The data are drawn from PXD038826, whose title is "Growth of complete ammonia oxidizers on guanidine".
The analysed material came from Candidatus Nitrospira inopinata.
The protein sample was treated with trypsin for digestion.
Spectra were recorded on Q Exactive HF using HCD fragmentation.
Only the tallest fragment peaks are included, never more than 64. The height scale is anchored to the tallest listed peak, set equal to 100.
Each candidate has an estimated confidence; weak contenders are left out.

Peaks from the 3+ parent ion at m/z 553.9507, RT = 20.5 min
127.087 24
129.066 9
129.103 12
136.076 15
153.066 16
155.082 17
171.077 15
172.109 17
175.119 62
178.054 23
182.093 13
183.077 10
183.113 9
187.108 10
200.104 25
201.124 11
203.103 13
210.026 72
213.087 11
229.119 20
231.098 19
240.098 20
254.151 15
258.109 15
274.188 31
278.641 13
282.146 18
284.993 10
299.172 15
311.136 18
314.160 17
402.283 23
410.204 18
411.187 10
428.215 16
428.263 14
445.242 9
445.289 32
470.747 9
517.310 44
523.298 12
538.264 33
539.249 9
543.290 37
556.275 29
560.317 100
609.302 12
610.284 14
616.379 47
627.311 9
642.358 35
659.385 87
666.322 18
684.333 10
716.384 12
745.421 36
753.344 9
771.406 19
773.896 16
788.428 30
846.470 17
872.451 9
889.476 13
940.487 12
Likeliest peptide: QAVEQAGSTEVDK[Carbamyl]VR (prob. 90%)
Chemical formula: C67H114N22O27
Bond coverage: 13 of 14
Protein match: Urea ABC transporter, urea binding protein UrtA (urtA, A0A0S4KYR4)
Protein positions: 366-380
Observed mass: 1658.830 Da
Order not fixed by the main ion series: Q1-A2
Matched peaks:
175.119  y1
274.188  y2
445.289  y3
560.317  y4
659.385  y5
788.428  y6
889.476  y7
445.242  y7^2
200.104  b2
299.172  b3
428.215  b4
556.275  b5
627.311  b6
684.333  b7
428.263  y3-NH3
543.290  y4-NH3
642.358  y5-NH3
771.406  y6-NH3
872.451  y7-NH3
182.093  b2-H2O
183.077  b2-NH3
282.146  b3-NH3
410.204  b4-H2O
411.187  b4-NH3
538.264  b5-H2O
539.249  b5-NH3
609.302  b6-H2O
610.284  b6-NH3
666.322  b7-H2O
172.109  a2
129.066  internal AG
201.124  internal VE-CO
203.103  internal TE-CO
213.087  internal TE-H2O
229.119  internal VE
231.098  internal TE
240.098  internal EQ-H2O
258.109  internal EQ